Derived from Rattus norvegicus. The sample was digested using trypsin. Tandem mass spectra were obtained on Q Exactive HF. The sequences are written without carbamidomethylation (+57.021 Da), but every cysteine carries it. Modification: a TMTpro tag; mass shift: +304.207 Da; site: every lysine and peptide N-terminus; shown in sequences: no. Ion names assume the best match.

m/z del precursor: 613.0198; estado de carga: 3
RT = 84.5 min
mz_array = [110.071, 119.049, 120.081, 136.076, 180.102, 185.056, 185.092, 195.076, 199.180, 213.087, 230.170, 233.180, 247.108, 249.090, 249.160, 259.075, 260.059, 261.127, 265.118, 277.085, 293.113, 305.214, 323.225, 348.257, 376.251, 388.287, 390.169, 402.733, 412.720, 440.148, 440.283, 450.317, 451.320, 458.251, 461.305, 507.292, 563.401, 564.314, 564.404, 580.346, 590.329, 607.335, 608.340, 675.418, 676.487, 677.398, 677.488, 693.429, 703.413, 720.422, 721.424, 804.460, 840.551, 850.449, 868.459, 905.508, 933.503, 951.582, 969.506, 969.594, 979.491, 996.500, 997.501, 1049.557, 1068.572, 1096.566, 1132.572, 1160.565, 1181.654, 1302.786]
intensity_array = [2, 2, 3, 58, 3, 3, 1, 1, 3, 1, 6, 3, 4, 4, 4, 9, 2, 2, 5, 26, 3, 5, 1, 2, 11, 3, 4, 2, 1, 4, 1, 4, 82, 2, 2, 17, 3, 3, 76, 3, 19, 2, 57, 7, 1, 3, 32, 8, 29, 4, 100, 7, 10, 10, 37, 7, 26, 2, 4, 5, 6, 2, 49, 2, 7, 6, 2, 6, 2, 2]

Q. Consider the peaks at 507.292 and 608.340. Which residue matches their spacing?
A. The match is threonine (T): gap 101.048, residue mass 101.048.

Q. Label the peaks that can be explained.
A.
- 721.424: b4
- 451.320: y1
- 564.404: y2
- 136.076: immonium Y
- 608.340: b3
- 997.501: b6
- 868.459: b5
- 677.488: y3
- 703.413: b4-18
- 933.503: b6-64
- 277.085: int M[+15.9949]E
- 590.329: b3-18
- 507.292: b2
- 376.251: b1
- 850.449: b5-18
- 840.551: y4
- 259.075: int M[+15.9949]E-18
- 693.429: a4
- 804.460: b5-64
- 1160.565: b7
- 1096.566: b7-64
- 979.491: b6-18
- 265.118: int EY-28
- 305.214: whole tag
- 969.594: y5
- 969.506: a6
- 249.090: int M[+15.9949]E-28
- 390.169: int LM[+15.9949]E
- 440.148: int M[+15.9949]EY
- 293.113: int EY
- 580.346: a3
- 1132.572: a7
- 261.127: int LM[+15.9949]
- 348.257: a1
- 951.582: y5-18

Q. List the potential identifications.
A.
1) AMTLM[+15.9949]EYLIK | almost certain

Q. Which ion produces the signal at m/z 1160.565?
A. You are looking at b7 at m/z 1160.565, which corresponds to the first 7 residues (AMTLMEY), charge 1+.

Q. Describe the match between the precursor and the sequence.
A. The m/z calculates to 613.0201, so the error is -0.6 ppm.

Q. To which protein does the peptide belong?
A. Epsin-1 (Epn1, O88339), residues 77 to 86.

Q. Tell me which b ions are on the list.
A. b1, b2, b3, b4, b5, b6 and b7.